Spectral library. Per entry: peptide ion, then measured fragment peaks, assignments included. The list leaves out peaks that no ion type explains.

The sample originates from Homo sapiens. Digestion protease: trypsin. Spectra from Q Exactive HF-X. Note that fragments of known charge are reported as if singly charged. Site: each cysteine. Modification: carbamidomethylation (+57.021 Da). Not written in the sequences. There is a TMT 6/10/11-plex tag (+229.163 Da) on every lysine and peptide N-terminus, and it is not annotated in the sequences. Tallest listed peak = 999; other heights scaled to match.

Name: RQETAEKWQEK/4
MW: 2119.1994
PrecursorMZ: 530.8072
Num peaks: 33
101.071 63 imm. Q
102.055 82 imm. E
112.087 23 imm. R-NH3
159.092 203 imm. W
193.640 51 b1^2+
230.171 999 whole tag
257.669 29 b2^2+
372.718 39 b4^2+
376.277 431 y1
487.309 176 y2-H2O
497.305 54 b2-NH3
505.320 253 y2
558.348 30 int. AEK
615.380 156 a3
616.351 145 y3-NH3
626.346 81 b3-NH3
633.379 220 y3
643.374 106 b3
727.394 50 b4-NH3
798.433 32 b5-NH3
819.458 156 y4
916.507 73 a6
944.501 160 b6
1176.718 113 y5
1273.765 118 a7
1284.735 113 b7-NH3
1301.760 131 b7
1376.798 87 y7
1459.846 84 y8-H2O
1477.845 51 y8
1487.841 66 b8
1587.901 68 a9
1615.897 80 b9
Certainty: 0.99

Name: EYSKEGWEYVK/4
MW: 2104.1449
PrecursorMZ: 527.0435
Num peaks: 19
102.055 310 imm. E
136.076 625 imm. Y
159.092 380 imm. W
230.171 760 whole tag
359.213 108 b1
376.276 999 y1
475.345 473 y2
522.277 40 b2
638.409 243 y3
767.451 34 y4
938.572 113 a4
966.567 207 b4
1095.612 318 b5
1124.637 64 a6
1152.632 672 b6
1310.716 560 a7
1338.707 326 b7
1439.759 187 a8
1467.755 411 b8
Certainty: 0.99

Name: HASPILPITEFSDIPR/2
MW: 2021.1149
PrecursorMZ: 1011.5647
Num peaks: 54
110.071 45 imm. H
112.087 34 imm. R-NH3
120.081 29 imm. F
158.093 38 y1-NH3
175.119 243 y1
183.150 77 int. PI-CO
211.145 74 int. PI
230.171 999 whole tag
231.098 28 int. TE
255.146 211 y2-NH3
272.172 321 y2
294.182 42 int. PIT-H2O
298.177 23 int. SPI
312.192 50 int. PIT
324.228 31 int. PIL
339.235 264 a1
350.135 22 int. FSD
367.230 723 b1
369.214 18 int. ASPI
378.167 16 int. TEF
385.256 666 y3
410.272 93 a2
438.267 468 b2
441.235 49 int. PITE
483.256 17 y4-NH3
497.304 108 a3
500.284 28 y4
507.289 73 b3-H2O
525.299 414 b3
587.316 17 y5
588.303 26 int. PITEF
604.341 17 b4-H2O
622.352 21 b4
707.442 113 a5
734.385 110 y6
735.436 185 b5
820.526 74 a6
848.521 235 b6
863.429 16 y7
945.574 47 b7
964.476 33 y8
1058.659 33 b8
1141.696 22 b9-H2O
1156.598 17 y10-H2O
1174.613 245 y10
1270.735 15 b10-H2O
1287.694 76 y11
1400.780 24 y12
1497.833 315 y13
1566.855 21 y14-H2O
1584.866 180 y14
1637.880 66 b13
1655.903 194 y15
2022.128 336 p
Certainty: 0.99

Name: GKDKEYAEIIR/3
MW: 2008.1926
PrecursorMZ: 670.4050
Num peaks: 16
102.055 70 imm. E
112.087 36 imm. R-NH3
136.076 78 imm. Y
158.093 52 y1-NH3
175.120 540 y1
230.171 999 whole tag
271.175 43 y2-NH3
288.204 31 y2
401.288 85 y3
558.873 23 b4^2+
759.479 197 b3
1245.784 23 b5
1250.732 83 y8
1608.925 672 b8
1722.012 64 b9
1723.016 111 y10
Certainty: 0.99

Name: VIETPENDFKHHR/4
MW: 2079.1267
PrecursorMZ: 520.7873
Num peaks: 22
102.055 112 imm. E
110.072 489 imm. H
112.087 67 imm. R-NH3
120.081 999 imm. F
156.593 93 y2^2+
157.109 36 y1-H2O
158.093 125 y1-NH3
175.119 561 y1
230.171 914 whole tag
301.245 107 a1
312.179 124 y2
329.240 219 b1
442.324 237 b2
543.372 39 a3
571.367 262 b3
672.416 79 b4
953.567 119 y5
1182.633 121 y7
1293.658 60 y8-H2O
1311.680 85 y8
1391.708 35 y9-NH3
1408.729 138 y9
Certainty: 0.99